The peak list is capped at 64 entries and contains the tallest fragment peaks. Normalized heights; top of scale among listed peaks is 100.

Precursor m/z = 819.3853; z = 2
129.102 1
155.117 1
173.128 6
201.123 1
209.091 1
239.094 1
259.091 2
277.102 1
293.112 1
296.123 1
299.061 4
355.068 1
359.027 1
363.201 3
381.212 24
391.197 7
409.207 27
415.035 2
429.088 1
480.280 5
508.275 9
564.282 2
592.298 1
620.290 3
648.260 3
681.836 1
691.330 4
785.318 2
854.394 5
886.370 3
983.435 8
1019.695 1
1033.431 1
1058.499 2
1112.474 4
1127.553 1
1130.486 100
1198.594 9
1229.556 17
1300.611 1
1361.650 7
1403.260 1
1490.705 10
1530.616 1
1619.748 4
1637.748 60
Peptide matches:
1. (pyro)-QPSIVPFTHHAYEE 0.99
Modified residues: cyclisation to pyroglutamate on the N-terminus; Precursor mass error: +2.4 ppm; Backbone bonds with an ion: 12 of 13; From protein: Piezo type mechanosensitive ion channel component 1 (PIEZO1, A0A3Q1MH18); Species: Bos taurus
Matched peaks: 173.128 (int. SI-CO) | 201.123 (int. SI) | 209.091 (b2) | 259.091 (y2-H2O) | 277.102 (y2) | 293.112 (int. YE) | 296.123 (b3) | 381.212 (a4) | 391.197 (b4-H2O) | 409.207 (b4) | 480.280 (a5) | 508.275 (b5) | 564.282 (b10²⁺) | 620.290 (int. PFTHH) | 648.260 (y5) | 691.330 (int. PFTHHA) | 785.318 (y6) | 886.370 (y7) | 1033.431 (y8) | 1112.474 (y9-H2O) | 1127.553 (b10) | 1130.486 (y9) | 1198.594 (b11) | 1229.556 (y10) | 1361.650 (b12) | 1490.705 (b13) | 1637.748 (precursor)

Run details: Organism: Bos taurus. Note that the peptides were measured with no protease digestion.